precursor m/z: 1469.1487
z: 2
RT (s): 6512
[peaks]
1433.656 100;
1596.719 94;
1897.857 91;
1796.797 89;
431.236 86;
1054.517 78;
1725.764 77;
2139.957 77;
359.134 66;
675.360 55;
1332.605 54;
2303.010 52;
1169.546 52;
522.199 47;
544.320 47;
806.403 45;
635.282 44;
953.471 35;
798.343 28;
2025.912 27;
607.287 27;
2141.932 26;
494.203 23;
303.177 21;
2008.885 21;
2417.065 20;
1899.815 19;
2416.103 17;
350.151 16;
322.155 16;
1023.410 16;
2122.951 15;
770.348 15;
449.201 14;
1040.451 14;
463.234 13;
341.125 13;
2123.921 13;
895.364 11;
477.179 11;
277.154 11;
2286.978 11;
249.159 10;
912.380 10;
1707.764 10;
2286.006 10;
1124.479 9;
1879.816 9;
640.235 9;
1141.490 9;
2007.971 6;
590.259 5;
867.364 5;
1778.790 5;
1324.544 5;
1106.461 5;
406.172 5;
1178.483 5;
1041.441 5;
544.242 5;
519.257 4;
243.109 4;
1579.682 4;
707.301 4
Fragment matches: 243.109 [internal NQ], 249.159 [internal YL-CO], 277.154 [internal YL], 303.177 [y2+], 322.155 [internal WY-CO], 341.125 [b3-H2O+], 350.151 [internal WY], 359.134 [b3+], 406.172 [internal YNQ], 431.236 [y3+], 463.234 [internal WYL], 494.203 [a4+], 519.257 [internal LYNQ], 522.199 [b4+], 544.320 [y4+], 607.287 [a5+], 635.282 [b5+], 675.360 [y5+], 770.348 [a6+], 798.343 [b6+], 806.403 [y6+], 895.364 [b7-NH3+], 912.380 [b7+], 953.471 [y7+], 1040.451 [b8+], 1054.517 [y8+], 1124.479 [b9-NH3+], 1141.490 [b9+], 1169.546 [y9+], 1324.544 [b11-NH3+], 1332.605 [y10+], 1433.656 [y11+], 1579.682 [y12-NH3+], 1596.719 [y12+], 1707.764 [y13-H2O+], 1725.764 [y13+], 1778.790 [y14-H2O+], 1796.797 [y14+], 1897.857 [y15+], 2008.885 [y16-NH3+], 2025.912 [y16+], 2139.957 [y17+], 2286.006 [y18-NH3+], 2303.010 [y18+], 2416.103 [y19+]
Candidate sequences: {"GDWYLYNQTAEYTYDTFMMIQQR": "near certain"}
PTMs: none; Formula: C133H185N31O41S2; Calculated monoisotopic mass: 2936.2786 Da; Precursor error: +1.5 ppm; Explained intensity: 88%; Bond coverage: 19 of 22; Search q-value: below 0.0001; Organism: Paracoccus denitrificans

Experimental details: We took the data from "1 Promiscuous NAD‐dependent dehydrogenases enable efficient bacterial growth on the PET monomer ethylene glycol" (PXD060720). Material from Paracoccus denitrificans SD1 was analysed. Cell pellets lysed in detergent with heat and sonication, reduced (TCEP), alkylated (iodoacetamide), SP3 cleanup and tryptic digest, C18 desalting; nanoLC C18 reversed-phase, Orbitrap, data-independent acquisition. The sample: material: cells. The protease used was trypsin. Acquisition details: instrument Orbitrap Exploris 480, fragmentation HCD.